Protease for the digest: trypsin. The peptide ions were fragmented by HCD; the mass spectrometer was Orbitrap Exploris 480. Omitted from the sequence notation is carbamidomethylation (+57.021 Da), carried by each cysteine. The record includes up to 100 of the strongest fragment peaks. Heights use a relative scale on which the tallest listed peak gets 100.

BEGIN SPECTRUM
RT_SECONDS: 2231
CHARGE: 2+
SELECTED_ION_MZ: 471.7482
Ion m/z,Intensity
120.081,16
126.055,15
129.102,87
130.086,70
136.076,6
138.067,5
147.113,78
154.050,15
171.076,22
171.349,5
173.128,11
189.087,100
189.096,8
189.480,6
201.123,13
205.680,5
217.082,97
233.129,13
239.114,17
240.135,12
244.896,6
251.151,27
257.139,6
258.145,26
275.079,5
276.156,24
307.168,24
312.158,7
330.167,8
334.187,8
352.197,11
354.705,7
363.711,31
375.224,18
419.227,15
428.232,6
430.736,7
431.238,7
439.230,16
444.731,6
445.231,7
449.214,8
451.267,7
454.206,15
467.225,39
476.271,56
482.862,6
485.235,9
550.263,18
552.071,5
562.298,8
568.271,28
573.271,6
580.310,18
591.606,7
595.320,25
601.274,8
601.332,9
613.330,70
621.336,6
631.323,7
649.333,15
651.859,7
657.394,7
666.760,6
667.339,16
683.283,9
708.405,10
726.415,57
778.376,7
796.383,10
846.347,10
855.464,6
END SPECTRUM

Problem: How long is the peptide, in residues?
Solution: Its length is 8 residues.

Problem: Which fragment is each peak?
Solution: 129.10 y1-H2O; 130.09 y1-NH3; 147.11 y1; 173.13 internal-TV-CO; 189.09 a2; 201.12 internal-TV; 217.08 b2; 239.11 internal-HT; 251.15 internal-LH; 258.15 y2-H2O; 276.16 y2; 307.17 y5++; 312.16 b3-H2O; 330.17 b3; 334.19 internal-LHT-H2O; 352.20 internal-LHT; 354.71 y6-H2O++; 363.71 y6++; 375.22 y3; 419.23 y7-H2O++; 428.23 y7++; 439.23 a4; 449.21 b4-H2O; 451.27 internal-LHTV; 467.23 b4; 476.27 y4; 550.26 b5-H2O; 568.27 b5; 595.32 y5-H2O; 613.33 y5; 649.33 b6-H2O; 667.34 b6; 708.41 y6-H2O; 726.42 y6; 778.38 b7-H2O; 796.38 b7; 855.46 y7

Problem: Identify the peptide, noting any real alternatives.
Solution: SELHTVEK
Match probability: 99%
Other possibilities: none

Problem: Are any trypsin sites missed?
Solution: No site was missed.

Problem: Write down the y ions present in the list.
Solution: y1, y2, y3, y4, y5, y6 and y7.

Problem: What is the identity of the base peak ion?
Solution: The ion observed at m/z 189.087 is a2. It represents the first 2 residues (SE), charge 1+, minus CO.